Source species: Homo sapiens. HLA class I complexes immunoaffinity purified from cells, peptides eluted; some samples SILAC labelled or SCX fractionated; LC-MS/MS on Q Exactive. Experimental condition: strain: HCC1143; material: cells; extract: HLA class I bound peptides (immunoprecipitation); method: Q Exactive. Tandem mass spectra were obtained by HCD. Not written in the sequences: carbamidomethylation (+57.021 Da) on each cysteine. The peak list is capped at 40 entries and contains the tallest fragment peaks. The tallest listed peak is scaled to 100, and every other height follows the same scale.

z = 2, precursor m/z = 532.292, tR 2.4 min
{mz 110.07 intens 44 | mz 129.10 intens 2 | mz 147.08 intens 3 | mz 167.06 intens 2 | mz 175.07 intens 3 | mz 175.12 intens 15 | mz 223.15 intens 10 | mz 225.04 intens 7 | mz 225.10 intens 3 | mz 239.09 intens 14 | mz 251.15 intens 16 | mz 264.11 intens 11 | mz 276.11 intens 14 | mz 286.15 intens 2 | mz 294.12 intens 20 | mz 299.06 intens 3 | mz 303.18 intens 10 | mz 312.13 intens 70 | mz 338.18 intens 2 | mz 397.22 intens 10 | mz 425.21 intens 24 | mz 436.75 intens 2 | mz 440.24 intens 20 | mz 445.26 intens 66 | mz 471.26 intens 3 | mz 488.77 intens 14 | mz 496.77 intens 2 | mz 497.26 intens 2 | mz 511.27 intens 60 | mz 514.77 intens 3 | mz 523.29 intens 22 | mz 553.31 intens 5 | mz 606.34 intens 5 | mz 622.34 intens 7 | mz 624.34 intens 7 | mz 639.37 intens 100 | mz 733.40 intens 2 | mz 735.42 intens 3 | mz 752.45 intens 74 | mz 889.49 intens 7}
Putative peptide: SSHLKAHQR (prob. 0.99)
Molecular formula: C44H74N18O13
Theoretical neutral mass: 1062.5683 Da
Explained intensity: 90%
Cleavages seen: 8 of 8
Measured neutral mass: 1062.569 Da
Fragment assignments:
* 639.37 = y5
* 752.45 = y6
* 312.13 = b3
* 445.26 = y7^2
* 511.27 = y4
* 110.07 = immonium H
* 425.21 = b4
* 523.29 = p-18^2
* 294.12 = b3-18
* 440.24 = y3
* 251.15 = int HL
* 175.12 = y1
* 488.77 = y8^2
* 397.22 = a4
* 223.15 = int HL-28
* 303.18 = y2
* 622.34 = y5-17
* 624.34 = b6
* 606.34 = b6-18
* 553.31 = b5
* 735.42 = y6-17
* 175.07 = b2
* 225.10 = int SH
* 147.08 = a2
* 338.18 = int SHL
* 436.75 = y7-17^2
* 286.15 = y2-17